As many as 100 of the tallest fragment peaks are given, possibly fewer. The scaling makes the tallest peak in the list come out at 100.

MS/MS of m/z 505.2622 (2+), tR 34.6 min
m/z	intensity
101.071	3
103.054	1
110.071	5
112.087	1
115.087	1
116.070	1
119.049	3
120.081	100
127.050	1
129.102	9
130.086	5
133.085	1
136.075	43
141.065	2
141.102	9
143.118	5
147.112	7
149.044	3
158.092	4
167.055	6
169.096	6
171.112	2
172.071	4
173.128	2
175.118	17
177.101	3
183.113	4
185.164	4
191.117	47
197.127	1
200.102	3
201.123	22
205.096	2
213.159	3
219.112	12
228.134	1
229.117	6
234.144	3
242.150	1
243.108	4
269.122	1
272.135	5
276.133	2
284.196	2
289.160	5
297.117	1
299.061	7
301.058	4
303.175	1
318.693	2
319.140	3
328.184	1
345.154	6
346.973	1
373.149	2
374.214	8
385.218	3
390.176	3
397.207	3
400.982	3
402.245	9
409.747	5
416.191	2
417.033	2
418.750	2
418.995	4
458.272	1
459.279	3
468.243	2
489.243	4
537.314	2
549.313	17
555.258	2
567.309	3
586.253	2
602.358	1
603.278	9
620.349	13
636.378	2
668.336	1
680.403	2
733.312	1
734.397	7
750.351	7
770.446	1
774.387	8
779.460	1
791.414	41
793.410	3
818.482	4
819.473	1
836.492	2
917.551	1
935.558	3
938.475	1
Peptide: AFGNAFLNR
Probability correct: 99%
Formula: C46H68N14O12
Mass error: -4.2 ppm
Precursor neutral mass: 1008.510 Da
Residues whose order the peaks leave open: none
Peak assignments: 112.087 [imm R-NH3], 120.081 [imm F], 158.092 [y1-NH3], 172.071 [int(GN)], 175.118 [y1], 177.101 [int(FG-CO)], 191.117 [a2], 205.096 [int(FG)], 219.112 [b2], 228.134 [int(LN)], 243.108 [int(GNA)], 272.135 [y2-NH3], 276.133 [b3], 289.160 [y2], 319.140 [int(FGN)], 373.149 [b4-NH3], 385.218 [y3-NH3], 390.176 [b4], 402.245 [y3], 549.313 [y4], 620.349 [y5], 734.397 [y6], 774.387 [y7-NH3], 791.414 [y7], 938.475 [y8]

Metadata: The specimen is from Homo sapiens. Sample conditions: run type: fraction series; strain: HCCLM3; material: cells; health: hepatocellular carcinoma; method: Q Exactive, data-dependent LC-MS/MS. The experiment used HCD for fragmentation.